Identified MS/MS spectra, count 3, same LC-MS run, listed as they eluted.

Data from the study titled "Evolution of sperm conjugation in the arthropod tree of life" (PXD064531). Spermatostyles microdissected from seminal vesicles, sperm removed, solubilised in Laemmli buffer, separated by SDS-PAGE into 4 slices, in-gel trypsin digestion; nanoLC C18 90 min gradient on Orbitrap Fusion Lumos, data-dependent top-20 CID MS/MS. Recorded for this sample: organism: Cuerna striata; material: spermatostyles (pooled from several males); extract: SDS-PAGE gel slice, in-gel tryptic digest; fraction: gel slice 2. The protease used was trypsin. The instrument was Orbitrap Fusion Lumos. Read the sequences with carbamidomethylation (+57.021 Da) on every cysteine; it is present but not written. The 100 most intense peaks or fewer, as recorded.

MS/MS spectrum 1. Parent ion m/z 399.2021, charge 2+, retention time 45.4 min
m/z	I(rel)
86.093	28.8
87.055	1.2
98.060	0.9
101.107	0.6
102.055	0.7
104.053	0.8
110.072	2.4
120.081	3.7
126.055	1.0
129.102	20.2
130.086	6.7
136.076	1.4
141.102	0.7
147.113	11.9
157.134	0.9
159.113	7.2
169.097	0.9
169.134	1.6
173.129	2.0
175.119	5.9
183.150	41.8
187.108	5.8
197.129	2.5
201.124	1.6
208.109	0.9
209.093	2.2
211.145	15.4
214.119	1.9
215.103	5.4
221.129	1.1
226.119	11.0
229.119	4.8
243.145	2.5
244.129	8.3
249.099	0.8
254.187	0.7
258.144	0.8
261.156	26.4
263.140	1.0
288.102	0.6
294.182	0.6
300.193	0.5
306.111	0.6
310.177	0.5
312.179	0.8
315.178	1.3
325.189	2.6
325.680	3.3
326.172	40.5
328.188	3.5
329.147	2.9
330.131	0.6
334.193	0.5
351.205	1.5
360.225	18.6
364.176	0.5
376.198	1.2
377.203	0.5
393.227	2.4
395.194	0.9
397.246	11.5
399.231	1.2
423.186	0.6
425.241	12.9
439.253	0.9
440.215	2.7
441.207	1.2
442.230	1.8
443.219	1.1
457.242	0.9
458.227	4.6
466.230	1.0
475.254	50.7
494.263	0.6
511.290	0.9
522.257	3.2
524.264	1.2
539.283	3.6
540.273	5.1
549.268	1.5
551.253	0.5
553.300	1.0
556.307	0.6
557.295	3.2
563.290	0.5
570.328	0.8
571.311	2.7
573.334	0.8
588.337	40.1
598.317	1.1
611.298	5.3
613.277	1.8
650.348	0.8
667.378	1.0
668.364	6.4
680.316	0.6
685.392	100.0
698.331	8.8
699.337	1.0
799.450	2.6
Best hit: VSSMFAR
Probability: 0.90
From protein: NADH dehydrogenase [ubiquinone] 1 beta subcomplex subunit 3 (g.4466, A0A1B6GHE9)
Peak labels: 698.331 y6 | 159.113 a2 | 175.119 y1 | 187.108 b2 | 611.298 y5 | 120.081 imm F | 393.227 y3 | 524.264 y4 | 376.198 y3-NH3 | 699.337 y6 isotope | 169.097 b2-H2O | 104.053 imm M | 680.316 y6-H2O | 377.203 y3-NH3 isotope

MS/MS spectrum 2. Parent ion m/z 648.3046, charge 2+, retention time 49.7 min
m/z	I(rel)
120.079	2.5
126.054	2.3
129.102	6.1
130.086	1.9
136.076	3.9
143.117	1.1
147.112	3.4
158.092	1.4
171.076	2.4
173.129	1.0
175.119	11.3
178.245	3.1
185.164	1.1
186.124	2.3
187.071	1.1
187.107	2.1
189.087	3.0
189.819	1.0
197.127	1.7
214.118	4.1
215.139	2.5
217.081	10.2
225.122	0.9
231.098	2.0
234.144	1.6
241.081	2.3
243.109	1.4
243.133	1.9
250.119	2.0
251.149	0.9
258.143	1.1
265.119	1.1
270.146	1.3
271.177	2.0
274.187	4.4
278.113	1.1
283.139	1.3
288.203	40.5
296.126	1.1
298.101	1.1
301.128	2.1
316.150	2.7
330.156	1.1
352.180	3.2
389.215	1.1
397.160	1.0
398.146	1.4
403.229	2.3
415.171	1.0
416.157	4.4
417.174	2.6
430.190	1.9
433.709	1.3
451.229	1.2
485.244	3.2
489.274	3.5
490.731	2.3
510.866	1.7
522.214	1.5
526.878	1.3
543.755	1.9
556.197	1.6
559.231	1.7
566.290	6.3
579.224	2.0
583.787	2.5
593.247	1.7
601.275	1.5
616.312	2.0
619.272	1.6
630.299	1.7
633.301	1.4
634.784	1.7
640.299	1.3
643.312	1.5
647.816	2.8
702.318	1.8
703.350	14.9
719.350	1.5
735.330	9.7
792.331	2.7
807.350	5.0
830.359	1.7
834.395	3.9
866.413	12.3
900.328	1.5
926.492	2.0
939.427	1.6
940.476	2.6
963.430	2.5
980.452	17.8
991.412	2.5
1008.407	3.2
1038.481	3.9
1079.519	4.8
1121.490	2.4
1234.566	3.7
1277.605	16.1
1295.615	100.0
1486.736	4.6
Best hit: TDVNYHYDIR
Probability: 0.99
From protein: Ubiquinone biosynthesis O-methyltransferase, mitochondrial (coq3, A0A1B6FXD2)
Peak labels: 288.203 y2 | 980.452 y7 | 703.350 y5 | 866.413 y6 | 175.119 y1 | 217.081 b2 | 566.290 y4 | 1079.519 y8 | 416.157 HYD internal | 136.076 imm Y | 1008.407 b8 | 352.180 y5²⁺ | 189.087 a2 | 316.150 b3 | 963.430 y7-NH3 | 1121.490 b9 | 403.229 y3 | 490.731 y7²⁺ | 271.177 y2-NH3 | 430.190 b4 | 593.247 b5 | 158.092 y1-NH3 | 433.709 y6²⁺ | 415.171 NYH internal

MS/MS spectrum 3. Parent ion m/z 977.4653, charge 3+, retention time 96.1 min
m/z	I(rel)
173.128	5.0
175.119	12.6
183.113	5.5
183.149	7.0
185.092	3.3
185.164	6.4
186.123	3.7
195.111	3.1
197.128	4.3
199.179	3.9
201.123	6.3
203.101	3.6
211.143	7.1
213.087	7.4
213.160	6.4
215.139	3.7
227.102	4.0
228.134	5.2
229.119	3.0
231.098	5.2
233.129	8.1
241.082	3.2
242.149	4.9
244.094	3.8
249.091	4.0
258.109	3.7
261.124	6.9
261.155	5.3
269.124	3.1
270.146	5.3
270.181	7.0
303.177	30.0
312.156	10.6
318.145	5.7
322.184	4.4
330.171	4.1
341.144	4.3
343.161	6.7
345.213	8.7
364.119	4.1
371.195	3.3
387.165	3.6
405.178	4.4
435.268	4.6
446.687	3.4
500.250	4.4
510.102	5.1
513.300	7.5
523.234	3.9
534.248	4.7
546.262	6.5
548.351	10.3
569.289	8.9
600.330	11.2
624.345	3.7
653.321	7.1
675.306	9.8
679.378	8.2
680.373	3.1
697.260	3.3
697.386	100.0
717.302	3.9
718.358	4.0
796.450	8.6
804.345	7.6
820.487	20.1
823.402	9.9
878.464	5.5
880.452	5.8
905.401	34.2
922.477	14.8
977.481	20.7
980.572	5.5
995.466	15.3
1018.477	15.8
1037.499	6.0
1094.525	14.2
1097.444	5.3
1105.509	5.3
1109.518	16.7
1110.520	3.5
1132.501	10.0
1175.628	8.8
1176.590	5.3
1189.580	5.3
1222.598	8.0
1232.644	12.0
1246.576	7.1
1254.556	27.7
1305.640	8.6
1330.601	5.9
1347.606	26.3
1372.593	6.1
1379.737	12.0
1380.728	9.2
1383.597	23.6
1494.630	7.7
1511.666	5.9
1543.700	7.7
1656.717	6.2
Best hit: ISSVQHDLDNLTM[+15.9949]ITNNLTEEQDQR
Probability: 0.99
From protein: DUF4795 domain-containing protein (g.27942, A0A1B6GVF0)
Peak labels: 905.401 y7 | 303.177 y2 | 1347.606 y11 | 1109.518 b10 | 1018.477 y8 | 995.466 b9 | 175.119 y1 | 675.306 y5 | 1305.640 b12-H2O | 1222.598 b11 | 804.345 y6 | 1246.576 y10 | 653.321 b12-H2O²⁺ | 343.161 LDN internal | 546.262 y4 | 201.123 b2 | 880.452 b8 | 183.113 b2-H2O | 270.146 b3-H2O | 173.128 a2 | 1110.520 b10 isotope